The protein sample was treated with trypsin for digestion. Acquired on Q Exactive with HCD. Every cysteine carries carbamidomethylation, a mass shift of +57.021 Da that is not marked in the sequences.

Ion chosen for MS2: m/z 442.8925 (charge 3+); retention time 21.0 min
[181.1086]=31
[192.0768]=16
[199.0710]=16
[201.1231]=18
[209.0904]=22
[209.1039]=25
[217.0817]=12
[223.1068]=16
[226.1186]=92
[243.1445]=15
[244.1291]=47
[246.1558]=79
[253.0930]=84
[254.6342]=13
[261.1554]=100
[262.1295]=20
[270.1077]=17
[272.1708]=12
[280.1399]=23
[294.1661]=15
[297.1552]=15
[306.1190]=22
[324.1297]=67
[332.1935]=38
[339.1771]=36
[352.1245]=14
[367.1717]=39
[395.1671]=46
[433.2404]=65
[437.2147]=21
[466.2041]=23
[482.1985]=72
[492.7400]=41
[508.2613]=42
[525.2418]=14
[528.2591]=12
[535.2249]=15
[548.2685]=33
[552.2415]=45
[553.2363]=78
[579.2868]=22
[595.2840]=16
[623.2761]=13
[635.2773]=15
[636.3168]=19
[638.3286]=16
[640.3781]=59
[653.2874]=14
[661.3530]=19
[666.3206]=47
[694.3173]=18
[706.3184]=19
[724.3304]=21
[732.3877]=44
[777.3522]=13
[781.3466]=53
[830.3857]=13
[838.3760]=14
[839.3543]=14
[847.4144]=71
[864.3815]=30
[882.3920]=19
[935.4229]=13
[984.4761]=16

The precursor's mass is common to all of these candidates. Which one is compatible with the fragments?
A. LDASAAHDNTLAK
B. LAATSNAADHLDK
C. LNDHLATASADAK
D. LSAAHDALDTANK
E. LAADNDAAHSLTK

Select D (LSAAHDALDTANK). Per candidate, the matched b and y ions number 3 for A, 0 for B, 1 for C, 13 for D and 0 for E.

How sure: 99%
Fragment matches: b2 = 201.1231 | y2-H2O = 243.1445 | y2-NH3 = 244.1291 | y2 = 261.1554 | int(AAH) = 280.1399 | int(AHD) = 324.1297 | y3 = 332.1935 | int(SAAH) = 367.1717 | int(AAHD) = 395.1671 | y4 = 433.2404 | p-NH3^3+ = 437.2147 | y9^2+ = 492.7400 | y10^2+ = 528.2591 | y5 = 548.2685 | b6 = 595.2840 | a7 = 638.3286 | y6 = 661.3530 | b7 = 666.3206 | y7 = 732.3877 | y8-NH3 = 830.3857 | y8 = 847.4144 | y9 = 984.4761